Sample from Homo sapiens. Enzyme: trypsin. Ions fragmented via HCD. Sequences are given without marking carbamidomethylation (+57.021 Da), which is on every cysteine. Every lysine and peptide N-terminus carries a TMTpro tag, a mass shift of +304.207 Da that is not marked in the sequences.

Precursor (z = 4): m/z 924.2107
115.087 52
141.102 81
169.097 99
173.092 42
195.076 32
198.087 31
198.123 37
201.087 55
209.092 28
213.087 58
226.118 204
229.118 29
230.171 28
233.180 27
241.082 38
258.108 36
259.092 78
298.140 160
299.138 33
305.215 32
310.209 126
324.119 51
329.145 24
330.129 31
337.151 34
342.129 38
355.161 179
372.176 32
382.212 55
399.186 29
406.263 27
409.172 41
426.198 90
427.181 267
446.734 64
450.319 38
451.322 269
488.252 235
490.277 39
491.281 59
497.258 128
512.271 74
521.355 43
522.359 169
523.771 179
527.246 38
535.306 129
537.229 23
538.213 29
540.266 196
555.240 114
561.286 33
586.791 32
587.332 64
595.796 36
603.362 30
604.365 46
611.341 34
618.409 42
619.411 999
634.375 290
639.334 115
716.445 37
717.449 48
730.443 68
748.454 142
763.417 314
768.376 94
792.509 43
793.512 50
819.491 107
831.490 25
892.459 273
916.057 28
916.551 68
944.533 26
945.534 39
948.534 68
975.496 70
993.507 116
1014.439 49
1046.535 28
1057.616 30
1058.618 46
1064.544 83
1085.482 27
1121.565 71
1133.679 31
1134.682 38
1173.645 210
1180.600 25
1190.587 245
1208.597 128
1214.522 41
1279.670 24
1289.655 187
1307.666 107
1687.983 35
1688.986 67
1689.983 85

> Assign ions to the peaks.
ion	m/z
y1 +K	451.32
y2 +A	522.36
y3 +P	619.41
y3++	310.21
y4 +E	748.45
y5 +A	819.49
y6 +E	948.53
y8 +PQ	1173.65
y8++	587.33
b1 +T	406.26
b2 +E	535.31
b3 +V	634.38
b4 +E	763.42
b5 +E	892.46
b6 +T	993.51
b7 +A	1064.54
b8 +G	1121.57
b9 +S	1208.60
b10 +V	1307.67
y4-H2O	730.44
b6-H2O	975.50
b7-H2O	1046.54
b9-H2O	1190.59
b10-H2O	1289.66
a9	1180.60
a10	1279.67
int. PA-CO	141.10
int. PA	169.10
int. TA	173.09
int. PQ-CO	198.12
int. AE	201.09
int. PQ	226.12
int. EV	229.12
int. EE-H2O	241.08
int. QE	258.11
int. EE	259.09
int. PAE	298.14
int. QEA	329.15
int. AEE	330.13
int. EPQ-H2O	337.15
int. EPQ	355.16
int. EEL	372.18
int. AEPQ	426.20
int. PAEE	427.18
int. PAEEL	540.27
int. PQEAE	555.24
int. PAEELV	639.33
cleaved tag	305.22

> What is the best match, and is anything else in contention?
TEVEETAGSVPAEELVEMDAEPQEAEPAK, high, 99%